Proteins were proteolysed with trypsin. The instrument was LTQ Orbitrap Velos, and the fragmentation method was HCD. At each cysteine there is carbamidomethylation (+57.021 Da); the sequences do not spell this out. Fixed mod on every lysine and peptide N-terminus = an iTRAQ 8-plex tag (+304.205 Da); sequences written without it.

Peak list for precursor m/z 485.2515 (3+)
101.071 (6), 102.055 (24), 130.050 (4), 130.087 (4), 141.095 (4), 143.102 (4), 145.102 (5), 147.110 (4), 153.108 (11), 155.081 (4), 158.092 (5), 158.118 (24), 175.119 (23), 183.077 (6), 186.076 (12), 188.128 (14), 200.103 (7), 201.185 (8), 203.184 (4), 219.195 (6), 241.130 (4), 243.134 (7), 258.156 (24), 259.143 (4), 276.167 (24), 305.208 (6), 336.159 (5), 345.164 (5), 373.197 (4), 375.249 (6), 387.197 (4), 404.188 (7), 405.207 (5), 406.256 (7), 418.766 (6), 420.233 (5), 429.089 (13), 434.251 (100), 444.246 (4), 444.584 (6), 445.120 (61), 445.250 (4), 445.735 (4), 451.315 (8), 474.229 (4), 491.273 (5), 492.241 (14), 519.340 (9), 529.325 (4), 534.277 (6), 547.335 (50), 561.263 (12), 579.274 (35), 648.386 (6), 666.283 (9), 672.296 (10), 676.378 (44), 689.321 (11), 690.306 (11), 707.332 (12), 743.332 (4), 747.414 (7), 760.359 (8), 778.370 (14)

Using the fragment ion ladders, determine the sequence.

The precursor m/z of 485.2515 at charge 3+ translates to a neutral mass of 1452.733 Da.

y series, C-terminal end first, starting from the mass of water plus a proton (19.018):
y1 175.119: +156.101 = R
y2 276.167: +101.048 = T
y3 405.207: +129.040 = E
y4 492.241: +87.034 = S
y5 579.274: +87.033 = S
y6 707.332: +128.058 = Q
y7 778.370: +71.038 = A
The last y ion falls 675.37 short of MH+, which corresponds to residues not identified by this step

In the b series, reading runs from the N-terminus and begins at a proton (1.007):
b1 434.251: +433.244 = E with the terminal +304.21
b2 547.335: +113.084 = L/I
b3 676.378: +129.043 = E
b4 747.414: +71.036 = A

Match: ELEAQSSETR, calculated mass 1452.736 Da. Telling L from I takes more than these masses.

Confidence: 0.99
Explained peaks: b1 = 434.251, b2 = 547.335, b3 = 676.378, y5 = 579.274, y2-H2O = 258.156, imm. E = 102.055, y2 = 276.167, y1 = 175.119, y7 = 778.370, y4 = 492.241, y6 = 707.332, y5-H2O = 561.263, y6-NH3 = 690.306, y6-H2O = 689.321, a2 = 519.340, y7-H2O = 760.359, a1 = 406.256, b4 = 747.414, internal-LE = 243.134, internal-AQ = 200.103, a3 = 648.386, intact tag = 305.208, imm. Q = 101.071, y1-NH3 = 158.092, y3 = 405.207, y6-H2O^2 = 345.164, y4-H2O = 474.229, y2-NH3 = 259.143, b2-H2O = 529.325, y3-H2O = 387.197